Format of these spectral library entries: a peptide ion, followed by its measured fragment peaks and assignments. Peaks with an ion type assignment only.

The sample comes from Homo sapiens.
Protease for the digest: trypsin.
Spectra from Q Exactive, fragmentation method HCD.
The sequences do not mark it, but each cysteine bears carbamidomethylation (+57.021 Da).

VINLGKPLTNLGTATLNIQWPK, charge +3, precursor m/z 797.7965
183.149 8 PL-CO internal
185.165 96 a2
186.123 21 GK internal
187.144 8 LT-CO internal
197.128 8 LT-H2O internal
200.139 72 IN-CO internal
211.144 9 PL internal
213.160 42 b2
215.139 19 LT internal
216.098 7 TN internal
226.155 17 y2-H2O
228.134 53 IN internal
242.150 7 IQ internal
244.165 91 y2
285.155 8 NLG internal
299.208 5 a3
310.175 8 b3-NH3
312.191 5 PLT internal
327.202 59 b3
329.180 8 LTN internal
341.218 100 INL internal
356.192 15 NIQ internal
426.236 10 PLTN internal
430.245 35 y3
440.286 10 b4
497.308 5 b5
539.320 10 PLTNL internal
540.295 6 y4-H2O
541.280 9 y4-NH3
542.274 6 NIQW internal
671.383 13 y5
785.429 29 y6
898.513 17 y7
999.569 21 y8
1050.631 12 b10
1070.594 13 y9
1210.666 10 y11-H2O
1228.672 15 y11
1766.971 5 y16
How sure: 0.99

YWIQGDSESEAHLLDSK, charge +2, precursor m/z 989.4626
136.075 28 imm(Y)
147.113 6 y1
159.091 14 imm(W)
234.144 25 y2
242.150 6 IQ internal
251.149 2 HL internal
322.154 51 a2
322.187 3 AHL internal
349.171 12 y3
350.149 100 b2
462.253 12 y4
463.234 8 b3
575.339 13 y5
712.395 17 y6
749.836 3 b13-H2O++
783.440 12 y7
912.477 3 y8
999.518 10 y9
1215.591 12 y11
1330.613 6 y12
1369.611 7 y13-H2O
1387.628 30 y13
1497.673 3 y14-H2O
1498.673 20 b13-H2O
1515.684 5 y14
1628.795 12 y15
How sure: 0.99